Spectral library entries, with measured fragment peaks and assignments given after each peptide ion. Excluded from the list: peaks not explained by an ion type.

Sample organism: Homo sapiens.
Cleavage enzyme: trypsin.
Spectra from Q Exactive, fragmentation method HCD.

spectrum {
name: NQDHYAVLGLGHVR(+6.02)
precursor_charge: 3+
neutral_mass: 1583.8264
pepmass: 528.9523
peak_mz|Rel. Int.|Annotation
101.072|16|immonium Q
110.072|59|immonium H
136.076|33|immonium Y
143.118|24|internal-AV-CO
171.113|20|internal-AV
181.140|40|y1
195.088|8|internal-GH
207.113|12|internal-YA-CO
209.139|10|y3++
235.108|19|internal-YA
237.648|14|y4++
253.094|11|internal-DH
294.190|9|y5++
322.702|11|y6++
379.245|8|y7++
417.266|10|y3
457.269|10|y4-NH3
474.289|71|y4
495.195|13|b4
587.377|21|y5
644.396|100|y6
658.256|11|b5
729.286|39|b6
757.480|36|y7
828.368|32|b7
927.580|8|y9
998.476|8|b9
}
Probability correct: 0.99